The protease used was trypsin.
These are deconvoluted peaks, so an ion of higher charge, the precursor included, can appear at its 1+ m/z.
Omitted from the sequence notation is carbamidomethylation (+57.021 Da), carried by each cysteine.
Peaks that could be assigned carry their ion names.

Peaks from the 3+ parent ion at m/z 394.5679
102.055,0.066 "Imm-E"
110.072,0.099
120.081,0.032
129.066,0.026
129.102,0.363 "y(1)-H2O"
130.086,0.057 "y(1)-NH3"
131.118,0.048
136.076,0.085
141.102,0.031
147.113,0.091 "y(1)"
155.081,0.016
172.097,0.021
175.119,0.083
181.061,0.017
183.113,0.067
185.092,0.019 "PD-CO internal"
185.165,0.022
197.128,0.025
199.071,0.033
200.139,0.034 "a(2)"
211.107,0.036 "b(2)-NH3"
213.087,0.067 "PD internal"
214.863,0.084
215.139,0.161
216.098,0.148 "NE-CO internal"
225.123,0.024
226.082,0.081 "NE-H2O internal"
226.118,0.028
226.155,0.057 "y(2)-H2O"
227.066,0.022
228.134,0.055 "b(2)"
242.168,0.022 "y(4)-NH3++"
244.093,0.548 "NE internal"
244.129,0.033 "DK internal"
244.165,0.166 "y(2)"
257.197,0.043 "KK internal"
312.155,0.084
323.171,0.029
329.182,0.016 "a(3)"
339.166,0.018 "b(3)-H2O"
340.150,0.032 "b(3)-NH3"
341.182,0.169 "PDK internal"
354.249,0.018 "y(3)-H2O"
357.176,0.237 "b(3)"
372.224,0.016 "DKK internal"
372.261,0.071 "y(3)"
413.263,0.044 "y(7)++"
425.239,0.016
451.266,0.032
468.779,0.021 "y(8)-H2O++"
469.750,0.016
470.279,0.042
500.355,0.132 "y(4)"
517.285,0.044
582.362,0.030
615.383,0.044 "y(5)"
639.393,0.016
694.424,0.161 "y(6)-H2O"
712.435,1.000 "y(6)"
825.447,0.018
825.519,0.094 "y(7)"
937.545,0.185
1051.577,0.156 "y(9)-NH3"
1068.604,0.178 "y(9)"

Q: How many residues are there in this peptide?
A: The peptide has 10 residues.

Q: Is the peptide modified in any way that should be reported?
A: Modifications to report: none.

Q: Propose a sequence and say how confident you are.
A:
1. INEIPDKKPK, probability 99%

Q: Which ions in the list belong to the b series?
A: b2 and b3.

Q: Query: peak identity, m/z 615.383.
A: The annotation at m/z 615.383 is y(5), which stands for the last 5 residues (DKKPK), charge 1+.

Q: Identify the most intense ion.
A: That's y(6) at m/z 712.435, in other words the last 6 residues (PDKKPK), charge 1+.